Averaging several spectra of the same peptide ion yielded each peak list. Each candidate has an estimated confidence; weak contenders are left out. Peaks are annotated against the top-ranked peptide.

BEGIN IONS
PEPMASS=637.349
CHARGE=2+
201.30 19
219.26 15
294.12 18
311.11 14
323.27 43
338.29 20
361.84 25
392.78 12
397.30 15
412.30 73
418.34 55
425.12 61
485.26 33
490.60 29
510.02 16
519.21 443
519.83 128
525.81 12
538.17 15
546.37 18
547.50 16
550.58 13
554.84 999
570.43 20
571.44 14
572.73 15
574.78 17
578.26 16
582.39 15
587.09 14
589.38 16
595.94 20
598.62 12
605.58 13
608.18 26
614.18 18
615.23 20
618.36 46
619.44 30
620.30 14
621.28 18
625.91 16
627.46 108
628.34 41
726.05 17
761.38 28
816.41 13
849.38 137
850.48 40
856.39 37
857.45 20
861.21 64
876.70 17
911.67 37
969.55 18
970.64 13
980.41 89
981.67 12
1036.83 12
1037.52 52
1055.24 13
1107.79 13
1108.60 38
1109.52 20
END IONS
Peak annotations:
mz,ion
425.12,y4
856.39,y8
418.34,b1 +[+304.2054]-I
849.38,b5
980.41,b6 +M
1037.52,b7 +G
1108.60,b8 +A
850.48,b5 M+1
857.45,y8 M+1
1109.52,b8 M+1
Rank 1: [+304.2054]-IGNFIMGAF [90%]
Calculated monoisotopic mass: 1272.6843 Da | Intensity explained: 17% | Bonds covered: 5 of 8 | Species: Arabidopsis thaliana

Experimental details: Sample from Arabidopsis thaliana. The peptide ions were fragmented by CID. Fragment tolerance: 0.5 m/z.